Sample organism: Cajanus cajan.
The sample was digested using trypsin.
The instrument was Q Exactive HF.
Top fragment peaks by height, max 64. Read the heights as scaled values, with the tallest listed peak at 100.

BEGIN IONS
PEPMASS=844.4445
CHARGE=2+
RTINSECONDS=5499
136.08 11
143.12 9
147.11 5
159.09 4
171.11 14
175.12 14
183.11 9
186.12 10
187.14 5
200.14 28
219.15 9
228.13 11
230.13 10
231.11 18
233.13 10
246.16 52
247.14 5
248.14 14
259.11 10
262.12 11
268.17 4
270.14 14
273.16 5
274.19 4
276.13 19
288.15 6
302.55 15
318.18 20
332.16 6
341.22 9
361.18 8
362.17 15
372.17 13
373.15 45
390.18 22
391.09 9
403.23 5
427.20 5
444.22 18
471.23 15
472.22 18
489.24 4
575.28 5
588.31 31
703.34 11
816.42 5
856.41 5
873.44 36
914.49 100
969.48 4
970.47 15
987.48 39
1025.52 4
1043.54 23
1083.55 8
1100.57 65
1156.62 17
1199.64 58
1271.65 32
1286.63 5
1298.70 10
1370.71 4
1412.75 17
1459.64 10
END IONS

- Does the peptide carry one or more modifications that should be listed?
  No, none.

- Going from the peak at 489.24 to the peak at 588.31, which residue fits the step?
  Here the gap is 99.07, a match for valine (V) with its residue mass of 99.07.

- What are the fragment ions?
  175.12	y1 +R
246.16	y2 +A
361.18	y3 +D
703.34	y6 +DNL
816.42	y7 +L
873.44	y8 +G
987.48	y9 +N
1199.64	y11 +VL
1298.70	y12 +V
1412.75	y13 +N
276.13	b2 +QF
390.18	b3 +N
489.24	b4 +V
588.31	b5 +V
1100.57	b10
969.48	y9-H2O
259.11	b2-NH3
372.17	b3-H2O
373.15	b3-NH3
471.23	b4-H2O
472.22	b4-NH3
1083.55	b10-NH3
248.14	a2
143.12	int(GL-CO)
171.11	int(GL)
200.14	int(LN-CO)
228.13	int(LN)
262.12	int(FN)

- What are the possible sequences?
  QFNVVLNGLDNLDAR (prob. 0.99)

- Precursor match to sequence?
  The calculated m/z equals 844.4417; accordingly, the error equals +3.3 ppm.

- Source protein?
  SUMO-activating enzyme subunit (KK1_036923, A0A151RGP3), residues 100 to 114.

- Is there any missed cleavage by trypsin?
  Missed cleavages: none.